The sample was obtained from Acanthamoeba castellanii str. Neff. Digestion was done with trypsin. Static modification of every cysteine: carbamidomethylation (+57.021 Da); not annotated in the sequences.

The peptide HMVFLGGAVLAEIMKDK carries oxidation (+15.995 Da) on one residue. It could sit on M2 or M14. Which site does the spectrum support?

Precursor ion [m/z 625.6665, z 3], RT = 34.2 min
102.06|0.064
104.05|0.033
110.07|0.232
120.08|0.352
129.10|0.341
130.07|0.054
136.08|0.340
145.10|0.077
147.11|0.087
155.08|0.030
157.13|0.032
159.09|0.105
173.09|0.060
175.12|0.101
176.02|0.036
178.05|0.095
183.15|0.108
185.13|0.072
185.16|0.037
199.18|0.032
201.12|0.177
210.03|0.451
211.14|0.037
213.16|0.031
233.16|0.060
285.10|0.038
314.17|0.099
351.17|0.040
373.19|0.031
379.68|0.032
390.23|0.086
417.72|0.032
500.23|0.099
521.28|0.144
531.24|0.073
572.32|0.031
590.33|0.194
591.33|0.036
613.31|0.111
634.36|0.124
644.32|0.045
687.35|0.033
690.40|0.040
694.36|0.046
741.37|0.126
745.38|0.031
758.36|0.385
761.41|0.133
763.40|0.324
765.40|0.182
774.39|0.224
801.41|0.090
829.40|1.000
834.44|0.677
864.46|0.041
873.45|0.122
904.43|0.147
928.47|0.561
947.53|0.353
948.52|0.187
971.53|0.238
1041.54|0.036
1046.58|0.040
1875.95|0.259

M2 bears the modification, and the peptide is HM(ox)VFLGGAVLAEIMKDK. b8 at 829.40, y7 at 834.44 and b9 at 928.47 can be matched with the modification on M2, but not with it on M14.

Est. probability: 0.99
Marked peaks:
E immonium	102.06
M immonium	104.05
H immonium	110.07
F immonium	120.08
y1-H2O	129.10
y1	147.11
internal LA-CO	157.13
internal LA	185.13
internal VL-CO	185.16
internal VL	213.16
b2	285.10
internal LAE	314.17
b6 2+	351.17
y6-H2O 2+	373.19
b7 2+	379.68
y3	390.23
y7 2+	417.72
y4	521.28
b4	531.24
y5	634.36
b5	644.32
y6-H2O	745.38
b7	758.36
y6	763.40
b8-CH4SO	765.40
a8	801.41
b8	829.40
y7	834.44
b9	928.47
y8	947.53
b10	1041.54
y9	1046.58